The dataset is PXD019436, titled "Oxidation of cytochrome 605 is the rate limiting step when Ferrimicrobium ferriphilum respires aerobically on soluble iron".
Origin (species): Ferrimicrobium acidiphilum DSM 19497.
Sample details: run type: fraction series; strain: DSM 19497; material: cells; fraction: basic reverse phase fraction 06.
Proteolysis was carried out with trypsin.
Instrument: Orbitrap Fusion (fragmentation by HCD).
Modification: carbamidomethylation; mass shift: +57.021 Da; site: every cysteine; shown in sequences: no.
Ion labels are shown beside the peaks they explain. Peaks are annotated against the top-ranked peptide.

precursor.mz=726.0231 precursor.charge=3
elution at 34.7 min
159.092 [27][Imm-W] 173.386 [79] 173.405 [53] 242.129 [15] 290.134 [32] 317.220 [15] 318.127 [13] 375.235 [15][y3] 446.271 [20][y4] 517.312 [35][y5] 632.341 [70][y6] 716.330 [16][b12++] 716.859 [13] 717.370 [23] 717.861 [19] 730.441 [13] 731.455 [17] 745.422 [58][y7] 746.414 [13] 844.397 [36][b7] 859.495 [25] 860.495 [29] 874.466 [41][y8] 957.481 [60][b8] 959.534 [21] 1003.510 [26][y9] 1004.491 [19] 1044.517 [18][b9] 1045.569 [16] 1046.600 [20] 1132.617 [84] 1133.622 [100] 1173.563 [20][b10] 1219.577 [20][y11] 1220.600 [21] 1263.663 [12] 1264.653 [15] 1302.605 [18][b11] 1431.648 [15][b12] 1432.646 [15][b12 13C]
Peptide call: LSDRGEWLSEEELDAAVTR
Confidence: 0.99
Close rivals: nothing close
Modified residues: none
Elemental formula: C92H146N26O35
Share of listed intensity explained: 43%
Backbone bonds with an ion: 10 of 18
Protein match: Antitoxin (FEAC_10760, A0A0D8FVJ7)
Location: 68-86
Taxon: Ferrimicrobium acidiphilum
Observed mass: 2175.047 Da
Order taken from the database: L1-W7, V17-R19